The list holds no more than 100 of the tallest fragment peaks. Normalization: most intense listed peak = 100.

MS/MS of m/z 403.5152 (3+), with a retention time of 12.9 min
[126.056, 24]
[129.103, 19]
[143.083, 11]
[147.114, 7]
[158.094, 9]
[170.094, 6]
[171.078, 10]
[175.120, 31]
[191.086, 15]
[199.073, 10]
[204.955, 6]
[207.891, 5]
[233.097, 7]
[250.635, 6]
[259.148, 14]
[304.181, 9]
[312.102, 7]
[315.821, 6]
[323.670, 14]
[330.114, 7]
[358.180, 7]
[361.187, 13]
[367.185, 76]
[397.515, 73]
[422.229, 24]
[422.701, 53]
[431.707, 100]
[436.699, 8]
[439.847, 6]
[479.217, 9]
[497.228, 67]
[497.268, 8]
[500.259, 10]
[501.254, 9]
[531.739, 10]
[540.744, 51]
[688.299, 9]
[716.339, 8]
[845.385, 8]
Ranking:
#1 QSMESERADR (0.99)
Modifications: none
Monoisotopic mass: 1207.5251 Da
Intensity explained: 73%
Annotation:
- y1-17, 158.094
- y1, 175.120
- b2-17, 199.073
- y4-17^2+, 250.635
- y4^2+, 259.148
- y5^2+, 323.670
- b3-17, 330.114
- y6-18^2+, 358.180
- y3, 361.187
- y6^2+, 367.185
- parent-18^3+, 397.515
- y7-18^2+, 422.701
- y7^2+, 431.707
- y8^2+, 497.228
- y4-17, 500.259
- y9-18^2+, 531.739
- y9^2+, 540.744
- y6-17, 716.339
- y7-17, 845.385

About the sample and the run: For digestion, trypsin was used. Acquisition details: instrument Orbitrap Exploris 480, fragmentation HCD.